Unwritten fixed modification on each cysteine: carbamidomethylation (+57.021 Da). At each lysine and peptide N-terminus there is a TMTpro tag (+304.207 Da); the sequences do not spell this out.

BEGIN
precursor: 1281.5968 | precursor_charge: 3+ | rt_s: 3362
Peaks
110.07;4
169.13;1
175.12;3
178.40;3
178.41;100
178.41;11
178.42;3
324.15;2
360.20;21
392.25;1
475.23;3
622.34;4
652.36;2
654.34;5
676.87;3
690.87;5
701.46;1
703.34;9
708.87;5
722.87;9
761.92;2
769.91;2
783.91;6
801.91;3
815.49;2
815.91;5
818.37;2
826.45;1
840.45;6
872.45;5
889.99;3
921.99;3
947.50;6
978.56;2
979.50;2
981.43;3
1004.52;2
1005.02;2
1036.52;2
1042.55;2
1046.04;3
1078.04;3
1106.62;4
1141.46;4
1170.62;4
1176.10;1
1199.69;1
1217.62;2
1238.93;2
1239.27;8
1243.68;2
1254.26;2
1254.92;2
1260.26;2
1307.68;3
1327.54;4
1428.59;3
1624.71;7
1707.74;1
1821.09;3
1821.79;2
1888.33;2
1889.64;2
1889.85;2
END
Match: SM[+15.9949]LLNYQHHWIVDNM[+15.9949]PVTWCYDVEDGQR, probability 0.99
PTMs: oxidation on M2 and oxidation on M15
Backbone bonds with an ion: 21 of 27
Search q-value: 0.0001
Observed mass: 3841.769 Da
Annotated peaks: y3 (360.20); y6 (703.34); b9++ (722.87); y13 (1624.71); b11++ (872.45); b8++ (654.34); b10++ (815.91); b7 (1170.62); H immonium (110.07); y10 (1327.54); b7-CH4SO (1106.62); y9 (1141.46); y1 (175.12); y11 (1428.59); y4 (475.23); b12++ (921.99); y8 (981.43); b8 (1307.68); b14++ (1036.52); parent-CH4SO+++ (1260.26); b8-CH4SO (1243.68); y7 (818.37); b13++ (979.50); b5-CH4SO (815.49); b6 (1042.55); b6-CH4SO (978.56); y15-CH4SO (1821.79); b3 (652.36); b4-CH4SO (701.46); y14-CH4SO (1707.74); b1 (392.25)

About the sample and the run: Biological source: Homo sapiens. Proteolysis was carried out with trypsin. Note that the data were acquired on Orbitrap Fusion Lumos with HCD fragmentation.